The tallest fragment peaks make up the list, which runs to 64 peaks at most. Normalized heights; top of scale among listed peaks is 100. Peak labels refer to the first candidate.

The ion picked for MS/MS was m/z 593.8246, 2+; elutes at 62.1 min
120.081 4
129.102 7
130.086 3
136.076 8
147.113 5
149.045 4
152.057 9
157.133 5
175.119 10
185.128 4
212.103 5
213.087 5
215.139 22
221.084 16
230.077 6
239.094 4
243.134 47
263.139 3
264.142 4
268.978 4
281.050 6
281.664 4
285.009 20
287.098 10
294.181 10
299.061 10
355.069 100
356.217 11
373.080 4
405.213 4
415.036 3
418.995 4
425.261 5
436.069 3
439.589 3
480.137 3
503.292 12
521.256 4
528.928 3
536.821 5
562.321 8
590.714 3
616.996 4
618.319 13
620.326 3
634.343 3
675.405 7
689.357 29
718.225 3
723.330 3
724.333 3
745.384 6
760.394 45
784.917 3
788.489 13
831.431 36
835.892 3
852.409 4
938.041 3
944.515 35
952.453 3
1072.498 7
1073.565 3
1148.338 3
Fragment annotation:
- 175.119: y(1)
- 503.292: y(4)
- 618.319: y(5)
- 689.357: y(6)
- 760.394: y(7)
- 831.431: y(8)
- 944.515: y(9)
- 1073.565: y(10)
- 243.134: b(2)
- 356.217: b(3)
- 215.139: a(2)
- 157.133: int(LA-CO)
- 185.128: int(LA)
Candidate: LELAAADVTQR (0.99)
Mods: none
Calculated monoisotopic mass: 1185.6354 Da
Backbone bonds with an ion: 8 of 10
Source protein: NADH:ubiquinone oxidoreductase intermediate-associated protein 30 domain-containing protein (CHLRE_05g244800v5, A0A2K3DSB1)
Taxon: Chlamydomonas reinhardtii
Precursor neutral mass: 1185.635 Da
Stretches of unproven order: V8-Q10
Probable second peptide in the scan: IGYSMISSAEK (2+), giving y(1) 147.113, y(5) 521.256, y(6) 634.343, y(8) 852.409, y(10) 1072.498

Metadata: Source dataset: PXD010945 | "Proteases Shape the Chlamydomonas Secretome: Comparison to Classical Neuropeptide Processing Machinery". Species: Chlamydomonas reinhardtii. Sample conditions: material: soluble secretome of mating gametes; extract: SDS-PAGE gel slice, tryptic digest. Digestion of the proteins employed trypsin. These spectra were measured on Orbitrap Fusion.